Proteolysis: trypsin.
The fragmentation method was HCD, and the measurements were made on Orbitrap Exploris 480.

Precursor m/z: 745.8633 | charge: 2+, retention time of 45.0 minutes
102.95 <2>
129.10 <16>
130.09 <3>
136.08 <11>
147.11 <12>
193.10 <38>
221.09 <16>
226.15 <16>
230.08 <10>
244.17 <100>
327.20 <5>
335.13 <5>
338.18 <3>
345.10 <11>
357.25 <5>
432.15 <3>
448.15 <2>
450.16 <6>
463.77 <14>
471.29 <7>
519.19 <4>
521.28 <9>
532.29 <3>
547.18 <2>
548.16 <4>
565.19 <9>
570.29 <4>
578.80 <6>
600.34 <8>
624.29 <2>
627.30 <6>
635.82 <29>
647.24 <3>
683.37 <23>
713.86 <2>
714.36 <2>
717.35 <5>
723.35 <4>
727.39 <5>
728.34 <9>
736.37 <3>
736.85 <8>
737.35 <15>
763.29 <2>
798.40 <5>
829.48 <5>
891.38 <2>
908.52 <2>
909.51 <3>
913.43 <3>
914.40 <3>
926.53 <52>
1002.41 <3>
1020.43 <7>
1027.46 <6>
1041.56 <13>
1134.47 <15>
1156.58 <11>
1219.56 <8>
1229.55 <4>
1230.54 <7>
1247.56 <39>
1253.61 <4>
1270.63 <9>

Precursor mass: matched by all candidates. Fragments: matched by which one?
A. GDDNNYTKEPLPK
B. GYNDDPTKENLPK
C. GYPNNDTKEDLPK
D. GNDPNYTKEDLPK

B
Series b and y, matched ions: 7 for A, 24 for B, 10 for C and 7 for D.

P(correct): 99%
Annotation:
y1-H2O: 129.10
y1-NH3: 130.09
imm. Y: 136.08
y1: 147.11
a2: 193.10
b2: 221.09
y2-H2O: 226.15
ND internal: 230.08
y2: 244.17
PTK internal: 327.20
b3: 335.13
NDD internal: 345.10
y3: 357.25
b4-H2O: 432.15
b4: 450.16
y8²⁺: 463.77
y4: 471.29
y9²⁺: 521.28
b5-H2O: 547.18
b5-NH3: 548.16
b5: 565.19
y10-NH3²⁺: 570.29
y10²⁺: 578.80
y5: 600.34
y11-NH3²⁺: 627.30
y11²⁺: 635.82
PTKENL internal: 683.37
y12²⁺: 717.35
p-H2O²⁺: 736.85
p-NH3²⁺: 737.35
b7: 763.29
y7: 829.48
b8: 891.38
y8-H2O: 908.52
y8-NH3: 909.51
y8: 926.53
b9-H2O: 1002.41
b9: 1020.43
y9: 1041.56
b10: 1134.47
y10: 1156.58
a11: 1219.56
b11-NH3: 1230.54
b11: 1247.56
y11-NH3: 1253.61
y11: 1270.63